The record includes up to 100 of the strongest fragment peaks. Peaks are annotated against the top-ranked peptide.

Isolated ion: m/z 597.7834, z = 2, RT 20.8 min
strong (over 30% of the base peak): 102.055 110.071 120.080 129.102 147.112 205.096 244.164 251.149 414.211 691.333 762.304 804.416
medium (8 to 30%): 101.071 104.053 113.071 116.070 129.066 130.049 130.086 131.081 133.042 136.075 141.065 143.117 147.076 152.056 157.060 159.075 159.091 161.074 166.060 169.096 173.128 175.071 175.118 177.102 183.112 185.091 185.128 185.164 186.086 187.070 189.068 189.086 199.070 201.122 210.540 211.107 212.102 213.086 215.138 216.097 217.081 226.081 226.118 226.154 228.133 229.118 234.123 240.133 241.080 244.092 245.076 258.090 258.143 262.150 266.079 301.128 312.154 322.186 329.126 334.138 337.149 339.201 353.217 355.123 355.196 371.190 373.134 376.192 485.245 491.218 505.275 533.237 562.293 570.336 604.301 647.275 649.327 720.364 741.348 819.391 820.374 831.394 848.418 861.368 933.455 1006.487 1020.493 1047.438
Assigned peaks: immonium E 102.055 | a2 147.076 | b2-H2O 157.060 | b2 175.071 | y1 175.118 | b3-H2O 244.092 | b4-H2O 373.134 | y3 376.192 | y4 491.218 | y5 604.301 | y6 691.333 | y7 804.416 | y8 933.455 | y9 1020.493
Call: SSSELSIDSNR
ID confidence: firm, 99%
Modifications: none | Monoisotopic mass: 1193.5524 Da | Mass error: -0.1 ppm | Cleavages seen: 8 of 10 | Protein match: Dystrobrevin beta-like (LOC116290881, A0A6P8HMI6) | Location: 428-438 | Precursor neutral mass: 1193.552 Da | Order not fixed by the main ion series: S9-N10

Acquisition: Sample organism: Actinia fragacea. Cleaved with trypsin. The mass spectrometer was Q Exactive HF.